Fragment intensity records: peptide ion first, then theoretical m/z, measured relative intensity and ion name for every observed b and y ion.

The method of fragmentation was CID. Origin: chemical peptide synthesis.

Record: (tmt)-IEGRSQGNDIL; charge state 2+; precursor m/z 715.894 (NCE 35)
343.254 3 b1
472.297 5 b2
536.291 3 b8++
544.770 3 y10++
593.804 100 b9++
650.346 13 b10++
659.336 11 y6
685.419 2 b4
959.490 6 y9
1088.533 3 y10

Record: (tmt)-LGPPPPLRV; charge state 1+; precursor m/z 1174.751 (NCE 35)
343.254 4 b1
400.276 15 b2
484.324 2 y4
497.328 26 b3
581.377 6 y5
594.381 4 b4
678.430 9 y6
691.434 3 b5
775.482 62 y7
832.504 33 y8
901.571 34 b7
1057.672 100 b8

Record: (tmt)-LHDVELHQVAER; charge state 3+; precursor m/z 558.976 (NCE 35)
175.119 11 y1
188.103 1 y3++
240.660 3 b2++
298.174 21 b3++
301.666 1 y5++
304.162 3 y2
343.254 7 b1
347.708 14 b4++
370.196 50 y6++
375.199 19 y3
412.229 61 b5++
426.738 48 y7++
468.771 18 b6++
474.267 44 y4
480.313 8 b2
491.259 11 y8++
537.301 94 b7++
540.793 100 y9++
595.340 78 b3
598.307 3 y10++
601.330 40 b8++
602.326 89 y5
650.864 26 b9++
666.836 3 y11++
686.383 12 b10++
694.409 11 b4
739.385 43 y6
750.904 24 b11++
823.451 48 b5
852.469 14 y7
936.535 37 b6
981.511 5 y8
1073.594 3 b7

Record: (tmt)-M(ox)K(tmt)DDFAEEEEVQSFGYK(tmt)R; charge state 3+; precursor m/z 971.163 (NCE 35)
607.348 100 y8++
671.869 100 y9++
736.391 50 y10++
785.379 100 b9++
800.912 50 y11++
849.490 50 b3
899.530 50 y5
1032.000 50 y15++